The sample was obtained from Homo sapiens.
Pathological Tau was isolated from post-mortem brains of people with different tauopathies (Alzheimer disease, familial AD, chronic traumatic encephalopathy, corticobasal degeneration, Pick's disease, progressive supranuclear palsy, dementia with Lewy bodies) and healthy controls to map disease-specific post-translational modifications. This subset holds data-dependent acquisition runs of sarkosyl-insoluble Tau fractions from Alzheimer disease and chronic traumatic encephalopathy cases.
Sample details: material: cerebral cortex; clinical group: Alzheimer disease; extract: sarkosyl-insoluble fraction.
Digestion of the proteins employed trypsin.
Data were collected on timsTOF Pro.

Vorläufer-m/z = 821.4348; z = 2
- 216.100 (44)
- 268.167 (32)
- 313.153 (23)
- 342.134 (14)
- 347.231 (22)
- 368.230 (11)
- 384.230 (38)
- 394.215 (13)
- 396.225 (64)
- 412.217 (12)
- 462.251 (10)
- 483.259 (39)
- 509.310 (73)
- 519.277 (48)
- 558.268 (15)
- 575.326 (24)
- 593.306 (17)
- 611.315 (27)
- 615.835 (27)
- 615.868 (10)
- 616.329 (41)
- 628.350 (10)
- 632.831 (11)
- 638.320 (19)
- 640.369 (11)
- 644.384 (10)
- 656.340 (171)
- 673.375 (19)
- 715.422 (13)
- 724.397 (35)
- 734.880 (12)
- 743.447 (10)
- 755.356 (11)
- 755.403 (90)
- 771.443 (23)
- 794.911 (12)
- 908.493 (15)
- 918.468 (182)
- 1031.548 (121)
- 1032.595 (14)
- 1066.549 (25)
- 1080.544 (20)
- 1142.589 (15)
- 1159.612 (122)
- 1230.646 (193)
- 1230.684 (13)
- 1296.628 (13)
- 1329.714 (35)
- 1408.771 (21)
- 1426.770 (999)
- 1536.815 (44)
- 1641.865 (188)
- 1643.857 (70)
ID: SQPVAQIYVHGDSLK
Chance of being right: 99%
Could also be: nothing close
Modifications: none; Formula: C73H116N20O23; Calculated monoisotopic mass: 1640.8522 Da; Precursor mass error: +1.7 ppm; Intensity explained: 85%; Backbone bonds with an ion: 11 of 14; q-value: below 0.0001; Source protein: Long-chain-fatty-acid--CoA ligase 6 (ACSL6, Q9UKU0); Taxon: Homo sapiens; Order not fixed by the main ion series: S1-Q2, S13-K15
Annotation: 216.100 (b2), 268.167 (internal PVA), 313.153 (b3), 347.231 (y3), 394.215 (b4-H2O), 396.225 (internal QPVA), 412.217 (b4), 462.251 (y4), 483.259 (b5), 509.310 (internal PVAQI), 519.277 (y5), 593.306 (b6-H2O), 611.315 (b6), 615.835 (y11²⁺), 638.320 (y6-H2O), 656.340 (y6), 724.397 (b7), 755.403 (y7), 918.468 (y8), 1031.548 (y9), 1142.589 (y10-NH3), 1159.612 (y10), 1230.646 (y11), 1329.714 (y12), 1408.771 (y13-H2O), 1426.770 (y13), 1536.815 (y14-H2O), 1641.865 (p)